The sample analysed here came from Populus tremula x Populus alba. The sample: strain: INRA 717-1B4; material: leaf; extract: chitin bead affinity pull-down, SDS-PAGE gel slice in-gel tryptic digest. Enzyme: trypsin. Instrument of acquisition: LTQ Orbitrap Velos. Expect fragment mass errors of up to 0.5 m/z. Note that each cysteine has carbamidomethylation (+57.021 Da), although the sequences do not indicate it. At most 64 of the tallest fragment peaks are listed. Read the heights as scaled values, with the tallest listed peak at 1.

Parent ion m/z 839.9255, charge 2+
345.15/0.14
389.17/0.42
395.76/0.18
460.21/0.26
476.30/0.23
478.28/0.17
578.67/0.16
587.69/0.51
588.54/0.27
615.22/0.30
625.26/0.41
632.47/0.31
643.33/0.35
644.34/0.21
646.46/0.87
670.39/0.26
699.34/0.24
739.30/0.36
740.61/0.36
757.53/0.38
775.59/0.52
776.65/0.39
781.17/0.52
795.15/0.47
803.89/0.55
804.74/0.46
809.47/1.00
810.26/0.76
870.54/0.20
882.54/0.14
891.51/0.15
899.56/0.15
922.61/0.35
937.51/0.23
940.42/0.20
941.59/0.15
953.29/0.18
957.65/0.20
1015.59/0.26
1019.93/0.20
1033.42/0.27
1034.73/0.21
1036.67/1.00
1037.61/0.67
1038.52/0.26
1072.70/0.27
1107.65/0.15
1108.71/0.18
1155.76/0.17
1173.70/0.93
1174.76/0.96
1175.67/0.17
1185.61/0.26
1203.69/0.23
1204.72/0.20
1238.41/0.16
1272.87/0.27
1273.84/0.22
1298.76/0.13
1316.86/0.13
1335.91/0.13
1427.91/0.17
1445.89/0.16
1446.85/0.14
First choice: EYNVHNLYGLLESK, 99%
Calculated mass: 1677.8362 Da | Precursor error: +0.1 ppm | Share of listed intensity explained: 51% | Bond coverage: 10 of 13 | Neutral mass: 1677.836 Da
Annotation:
476.30	y_4
646.46	y_6
809.47	y_7
922.61	y_8
1036.67	y_9
1173.70	y_10
587.69	y_10^2
1272.87	y_11
775.59	y_13^2
643.33	b_5
757.53	b_6
870.54	b_7
1033.42	b_8
1203.69	b_10
1316.86	b_11
1445.89	b_12
389.17	b_3-18
625.26	b_5-18
739.30	b_6-18
1015.59	b_8-18
1185.61	b_10-18
1298.76	b_11-18
478.28	a_4
1037.61	y_9 iso1
1204.72	b_10 iso1
1273.84	y_11 iso1
1446.85	b_12 iso1